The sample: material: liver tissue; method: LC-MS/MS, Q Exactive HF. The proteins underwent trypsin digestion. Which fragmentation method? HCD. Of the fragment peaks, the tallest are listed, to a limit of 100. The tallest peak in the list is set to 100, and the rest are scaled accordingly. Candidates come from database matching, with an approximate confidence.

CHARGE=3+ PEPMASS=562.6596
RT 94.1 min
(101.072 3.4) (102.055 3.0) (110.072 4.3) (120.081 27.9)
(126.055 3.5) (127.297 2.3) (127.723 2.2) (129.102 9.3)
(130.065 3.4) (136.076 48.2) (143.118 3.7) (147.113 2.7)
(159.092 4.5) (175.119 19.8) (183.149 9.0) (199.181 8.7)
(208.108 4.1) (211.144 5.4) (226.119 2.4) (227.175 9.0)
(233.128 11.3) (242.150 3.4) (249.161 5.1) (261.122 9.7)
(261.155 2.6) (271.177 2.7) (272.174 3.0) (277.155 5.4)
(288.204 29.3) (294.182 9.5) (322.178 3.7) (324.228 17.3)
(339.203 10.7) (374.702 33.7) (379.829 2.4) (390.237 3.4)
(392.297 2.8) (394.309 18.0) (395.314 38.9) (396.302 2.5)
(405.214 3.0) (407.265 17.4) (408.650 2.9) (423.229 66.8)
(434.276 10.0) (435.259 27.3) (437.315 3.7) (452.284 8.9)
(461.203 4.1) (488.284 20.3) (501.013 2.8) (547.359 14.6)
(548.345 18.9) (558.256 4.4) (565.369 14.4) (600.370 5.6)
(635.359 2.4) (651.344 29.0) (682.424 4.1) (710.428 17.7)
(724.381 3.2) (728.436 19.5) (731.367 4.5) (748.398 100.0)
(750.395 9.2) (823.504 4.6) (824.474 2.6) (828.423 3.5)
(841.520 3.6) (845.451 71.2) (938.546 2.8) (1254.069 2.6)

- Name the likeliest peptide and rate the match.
  QPILIYIPPYAELR, 0.99

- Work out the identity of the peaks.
  175.12: y1
288.20: y2
488.28: y4
651.34: y5
748.40: y6
374.70: y6^2
845.45: y7
423.23: y7^2
226.12: b2
339.20: b3
452.28: b4
565.37: b5
728.44: b6
841.52: b7
271.18: y2-NH3
731.37: y6-NH3
828.42: y7-NH3
208.11: b2-H2O
322.18: b3-NH3
434.28: b4-H2O
435.26: b4-NH3
547.36: b5-H2O
548.35: b5-NH3
710.43: b6-H2O
823.50: b7-H2O
101.07: a1
183.15: int PI-CO
199.18: int IL-CO
211.14: int PI
227.18: int IL
233.13: int PY-CO
249.16: int IY-CO
261.12: int PY
277.16: int IY
324.23: int PIL
390.24: int LIY
437.32: int PILI
461.20: int PYAE
558.26: int PPYAE
102.06: Imm-E
136.08: Imm-Y